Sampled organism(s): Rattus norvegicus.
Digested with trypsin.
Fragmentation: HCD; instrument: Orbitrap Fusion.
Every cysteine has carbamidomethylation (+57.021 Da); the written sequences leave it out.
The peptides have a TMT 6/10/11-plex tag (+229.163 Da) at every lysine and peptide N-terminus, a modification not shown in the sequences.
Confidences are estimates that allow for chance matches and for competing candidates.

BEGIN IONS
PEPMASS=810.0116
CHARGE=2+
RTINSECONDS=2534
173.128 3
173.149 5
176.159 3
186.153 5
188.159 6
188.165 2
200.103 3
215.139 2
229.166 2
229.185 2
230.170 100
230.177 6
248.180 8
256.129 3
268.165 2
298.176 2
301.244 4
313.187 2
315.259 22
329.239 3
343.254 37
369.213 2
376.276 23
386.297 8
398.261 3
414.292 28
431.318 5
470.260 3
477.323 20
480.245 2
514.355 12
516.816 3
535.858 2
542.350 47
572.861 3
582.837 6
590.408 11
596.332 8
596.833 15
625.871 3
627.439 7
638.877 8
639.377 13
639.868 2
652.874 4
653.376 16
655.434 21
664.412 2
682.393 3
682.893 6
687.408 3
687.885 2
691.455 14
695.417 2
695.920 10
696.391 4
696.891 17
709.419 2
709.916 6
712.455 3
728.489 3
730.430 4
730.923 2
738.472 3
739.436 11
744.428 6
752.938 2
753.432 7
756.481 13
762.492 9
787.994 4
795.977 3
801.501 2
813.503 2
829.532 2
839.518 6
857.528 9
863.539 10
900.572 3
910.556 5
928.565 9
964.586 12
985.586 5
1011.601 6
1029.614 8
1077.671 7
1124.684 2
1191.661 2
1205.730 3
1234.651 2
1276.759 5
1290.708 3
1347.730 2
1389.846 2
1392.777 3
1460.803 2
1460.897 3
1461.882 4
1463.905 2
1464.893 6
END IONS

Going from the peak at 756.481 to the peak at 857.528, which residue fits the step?
Spacing 101.047 -> threonine (T), residue mass 101.048.

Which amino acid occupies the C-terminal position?
It is lysine (K).

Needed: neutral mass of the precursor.
1618.009 Da, calculated as (m/z − 1.00728) × 2.

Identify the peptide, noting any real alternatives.
1. LAQLTTATLTK - 99%

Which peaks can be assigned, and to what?
230.170: cleaved tag, 542.350: b3, 343.254: b1, 414.292: b2, 376.276: y1, 315.259: a1, 655.434: b4, 477.323: y2, 691.455: y4, 756.481: b5, 964.586: y7, 514.355: a3, 590.408: y3, 863.539: y6, 857.528: b6, 928.565: b7, 762.492: y5, 386.297: a2, 1029.614: b8, 1077.671: y8, 627.439: a4, 1011.601: b8-H2O, 839.518: b6-H2O, 910.556: b7-H2O, 1276.759: y10, 738.472: b5-H2O, 200.103: int(AQ), 1205.730: y9, 900.572: a7, 728.489: a5, 829.532: a6, 1124.684: b9-H2O, 313.187: int(AQL), 801.501: precursor-NH3^2, 215.139: int(LT)

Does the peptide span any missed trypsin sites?
Zero missed sites.